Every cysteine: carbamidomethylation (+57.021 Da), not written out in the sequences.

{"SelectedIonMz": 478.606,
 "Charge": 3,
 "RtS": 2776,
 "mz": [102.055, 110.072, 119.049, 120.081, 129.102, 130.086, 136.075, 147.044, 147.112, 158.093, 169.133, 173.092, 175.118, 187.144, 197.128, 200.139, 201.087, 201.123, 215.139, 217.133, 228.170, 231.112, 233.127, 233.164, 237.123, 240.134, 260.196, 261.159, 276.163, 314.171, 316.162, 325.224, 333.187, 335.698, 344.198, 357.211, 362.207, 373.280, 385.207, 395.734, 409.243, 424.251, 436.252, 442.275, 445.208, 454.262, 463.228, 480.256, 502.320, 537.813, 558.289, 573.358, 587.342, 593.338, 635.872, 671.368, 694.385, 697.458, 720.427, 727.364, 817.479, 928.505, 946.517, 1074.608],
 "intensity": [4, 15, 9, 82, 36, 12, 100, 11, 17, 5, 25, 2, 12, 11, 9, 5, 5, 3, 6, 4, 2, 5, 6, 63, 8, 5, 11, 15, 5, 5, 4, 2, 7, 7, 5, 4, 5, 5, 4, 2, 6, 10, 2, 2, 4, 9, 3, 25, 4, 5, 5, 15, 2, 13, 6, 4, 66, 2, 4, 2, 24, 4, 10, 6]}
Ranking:
1. YPVKEPFAELLK | near certain, 99%
Modified residues: none; Intensity explained: 59%; Bonds covered: 11 of 11; Protein: Peptidase M16 inactive domain-containing protein (TGGT1_227948, S7W5W7); Location: 279-290; Precursor neutral mass: 1432.796 Da; Residues whose order the peaks leave open: none
Peak labels:
  136.08 Y immonium
  120.08 F immonium
  129.10 y1-18
  169.13 int. PV-28
  817.48 y7
  147.11 y1
  573.36 y5
  130.09 y1-17
  260.20 y2
  187.14 y3^2+
  946.52 y8
  424.25 y11^3+
  454.26 int. PVKE
  197.13 int. PV
  409.24 y7^2+
  1074.61 y9
  233.13 a2
  635.87 y11^2+
  314.17 int. AEL
  537.81 y9^2+
  373.28 y3
  201.09 int. AE
  558.29 int. PFAEL
  502.32 y4
  316.16 int. PFA
  102.06 E immonium
  928.51 y8-18
  357.21 int. VKE
  445.21 int. EPFA
  720.43 y6
  228.17 int. VK
  587.34 y10^2+
  173.09 int. AE-28
  325.22 int. PVK

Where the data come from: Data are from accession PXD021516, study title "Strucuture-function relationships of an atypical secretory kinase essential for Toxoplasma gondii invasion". The sample derives from Toxoplasma gondii GT1. Digestion enzyme: trypsin. Measured on Q Exactive Plus.